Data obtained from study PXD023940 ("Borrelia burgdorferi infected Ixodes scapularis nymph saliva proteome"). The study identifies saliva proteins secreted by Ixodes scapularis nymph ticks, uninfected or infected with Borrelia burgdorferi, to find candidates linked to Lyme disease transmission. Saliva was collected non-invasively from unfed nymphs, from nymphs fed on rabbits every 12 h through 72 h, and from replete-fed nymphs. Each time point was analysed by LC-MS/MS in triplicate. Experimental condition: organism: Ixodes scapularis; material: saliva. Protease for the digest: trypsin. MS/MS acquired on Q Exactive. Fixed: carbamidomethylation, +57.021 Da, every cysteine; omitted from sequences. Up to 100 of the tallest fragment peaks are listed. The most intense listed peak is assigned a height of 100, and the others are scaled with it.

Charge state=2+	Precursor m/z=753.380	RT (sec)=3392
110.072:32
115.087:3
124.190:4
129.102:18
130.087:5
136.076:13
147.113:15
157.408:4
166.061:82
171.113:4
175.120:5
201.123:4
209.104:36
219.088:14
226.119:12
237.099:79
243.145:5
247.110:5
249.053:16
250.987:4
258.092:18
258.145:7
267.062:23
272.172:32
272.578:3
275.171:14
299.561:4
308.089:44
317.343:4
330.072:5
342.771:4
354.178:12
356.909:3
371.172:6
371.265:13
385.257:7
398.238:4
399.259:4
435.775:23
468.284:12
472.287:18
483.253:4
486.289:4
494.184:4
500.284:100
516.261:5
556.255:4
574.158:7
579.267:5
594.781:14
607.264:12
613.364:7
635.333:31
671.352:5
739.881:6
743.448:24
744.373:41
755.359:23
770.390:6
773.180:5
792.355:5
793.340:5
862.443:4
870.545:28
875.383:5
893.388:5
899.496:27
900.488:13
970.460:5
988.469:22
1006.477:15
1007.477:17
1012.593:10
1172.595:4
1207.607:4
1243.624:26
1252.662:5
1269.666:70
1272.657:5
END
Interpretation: [+27.9949]-HAPCLGQTLPQQK (confidence 0.75)
Measured neutral mass: 1504.745 Da
Identified fragments: y4 at 500.28, b1 at 166.06, b2 at 237.10, y11 at 1269.67, p-H2O++ at 744.37, a2 at 209.10, imm(H) at 110.07, y11++ at 635.33, y8 at 899.50, b9-H2O at 988.47, y1-H2O at 129.10, internal PC at 258.09, b9 M+1 at 1007.48, y1 at 147.11, b9 at 1006.48, b2-H2O at 219.09, y2 at 275.17, internal PQ at 226.12, b5 at 607.26, internal PQQ at 354.18, y9 at 1012.59, y5 at 613.36, y2-NH3 at 258.15, internal PCL at 371.17, b8-H2O at 875.38, b8 at 893.39, y1-NH3 at 130.09, b7 at 792.36, a5 at 579.27, internal LG at 171.11, y10 at 1172.60, internal PCLGQ at 556.26, y4-NH3 at 483.25, b4 at 494.18